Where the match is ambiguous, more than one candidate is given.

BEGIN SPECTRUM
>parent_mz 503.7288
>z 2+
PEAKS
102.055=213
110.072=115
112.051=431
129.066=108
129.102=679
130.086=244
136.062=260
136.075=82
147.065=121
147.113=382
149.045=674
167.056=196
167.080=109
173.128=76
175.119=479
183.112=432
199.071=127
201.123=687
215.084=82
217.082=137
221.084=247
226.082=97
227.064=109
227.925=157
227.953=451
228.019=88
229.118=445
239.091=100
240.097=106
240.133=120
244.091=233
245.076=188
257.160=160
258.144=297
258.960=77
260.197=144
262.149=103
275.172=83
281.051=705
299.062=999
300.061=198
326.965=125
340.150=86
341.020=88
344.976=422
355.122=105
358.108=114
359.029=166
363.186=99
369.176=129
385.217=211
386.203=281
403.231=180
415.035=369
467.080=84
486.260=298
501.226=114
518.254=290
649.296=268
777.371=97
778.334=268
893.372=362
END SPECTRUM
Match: LDEMDQQK - almost certain
Theoretical neutral mass: 1005.4437 Da; Precursor mass error: -0.7 ppm; Source protein: Epidermal growth factor receptor substrate 15-like 1 (EPS15L1, Q9UBC2); Protein positions: 449-456; Protein's organism: Homo sapiens; Observed mass: 1005.443 Da
Identified fragments:
102.06 immonium E
129.10 y1-H2O+
130.09 y1-NH3+
147.11 y1+
201.12 a2+
229.12 b2+
257.16 y2-H2O+
258.14 y2-NH3+
275.17 y2+
340.15 b3-H2O+
385.22 y3-H2O+
386.20 y3-NH3+
403.23 y3+
501.23 y4-NH3+
518.25 y4+
649.30 y5+
778.33 y6+
893.37 y7+

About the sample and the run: Material from Homo sapiens was analysed. Recorded for this sample: strain: HEK293T; material: whole-cell lysate; extract: none (whole-cell digest); pool: Control-PEROXO and HA-PEROXO cells combined, high pH fractionated. The protein sample was treated with trypsin for digestion. Measured on Q Exactive HF-X.